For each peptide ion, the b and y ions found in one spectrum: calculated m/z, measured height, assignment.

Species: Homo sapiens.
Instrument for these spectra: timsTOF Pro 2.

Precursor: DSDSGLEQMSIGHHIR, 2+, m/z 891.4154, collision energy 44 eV
425.2619(4739) [y3+]
462.1467(10000) [b5+]
619.3423(2947) [y5+]
704.2733(2947) [b7+]
732.4264(2544) [y6+]
819.4584(5200) [y7+]
832.3319(4451) [b8+]
950.4989(3584) [y8+]
1050.4044(5605) [b10+]

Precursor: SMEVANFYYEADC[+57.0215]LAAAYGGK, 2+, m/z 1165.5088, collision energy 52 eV
348.1224(10000) [b3+]
424.2191(10000) [y4+]
447.1908(5044) [b4+]
495.2562(2920) [y5+]
518.2279(4602) [b5+]
632.2708(8052) [b6+]
1025.4720(4690) [y10+]
1551.6785(4602) [y14+]

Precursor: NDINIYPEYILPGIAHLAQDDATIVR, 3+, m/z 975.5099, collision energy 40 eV
230.0771(7798) [b2+]
343.1612(4150) [b3+]
457.2041(9434) [b4+]
570.2882(6665) [b5+]
674.3832(5220) [y6+]
733.3515(7861) [b6+]
788.9257(6099) [y15++]
789.4101(7046) [y7+]
830.4043(3271) [b7+]
845.4678(5977) [y16++]
1048.0627(5786) [y19++]
1096.5891(5474) [y20++]
1101.5898(5474) [y10+]
1178.1208(4214) [y21++]
1291.6843(10000) [y23++]
1309.6859(3835) [y12+]